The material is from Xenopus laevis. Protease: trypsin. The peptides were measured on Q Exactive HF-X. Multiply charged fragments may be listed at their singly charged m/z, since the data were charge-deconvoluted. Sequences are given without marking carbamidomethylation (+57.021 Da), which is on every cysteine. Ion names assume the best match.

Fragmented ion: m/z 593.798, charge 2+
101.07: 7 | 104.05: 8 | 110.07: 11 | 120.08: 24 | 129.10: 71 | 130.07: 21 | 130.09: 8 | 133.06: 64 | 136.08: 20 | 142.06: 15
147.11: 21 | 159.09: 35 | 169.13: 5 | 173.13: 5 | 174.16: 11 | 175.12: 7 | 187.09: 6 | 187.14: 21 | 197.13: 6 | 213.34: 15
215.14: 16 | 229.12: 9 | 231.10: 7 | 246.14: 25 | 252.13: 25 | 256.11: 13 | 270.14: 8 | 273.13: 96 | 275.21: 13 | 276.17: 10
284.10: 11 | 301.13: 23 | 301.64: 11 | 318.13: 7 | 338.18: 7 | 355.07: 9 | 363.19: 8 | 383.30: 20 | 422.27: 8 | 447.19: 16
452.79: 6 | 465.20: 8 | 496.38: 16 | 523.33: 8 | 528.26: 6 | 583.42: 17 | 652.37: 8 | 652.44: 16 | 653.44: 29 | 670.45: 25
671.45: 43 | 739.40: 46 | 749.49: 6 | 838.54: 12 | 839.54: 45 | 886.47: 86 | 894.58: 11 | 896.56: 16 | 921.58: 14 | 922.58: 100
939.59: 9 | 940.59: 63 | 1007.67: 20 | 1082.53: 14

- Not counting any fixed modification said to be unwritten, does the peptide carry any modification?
  Nope.

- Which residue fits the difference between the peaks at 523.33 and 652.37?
  The gap is 129.04, which matches glutamate (E), residue mass 129.04.

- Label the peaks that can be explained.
  120.08 = F immonium | 129.10 = y1-H2O+ | 130.09 = y1-NH3+ | 147.11 = y1+ | 159.09 = W immonium | 273.13 = a2+ | 275.21 = y2+ | 284.10 = b2-NH3+ | 301.13 = b2+ | 318.13 = internal SET | 422.27 = y3+ | 465.20 = internal FSET | 523.33 = y4+ | 528.26 = y8-NH3++ | 652.37 = y5+ | 739.40 = y6+ | 886.47 = y7+

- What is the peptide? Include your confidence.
  NWFSETFKK (99%)

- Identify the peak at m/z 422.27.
  m/z 422.27 corresponds to y3+, i.e. the last 3 residues (FKK), charge 1+.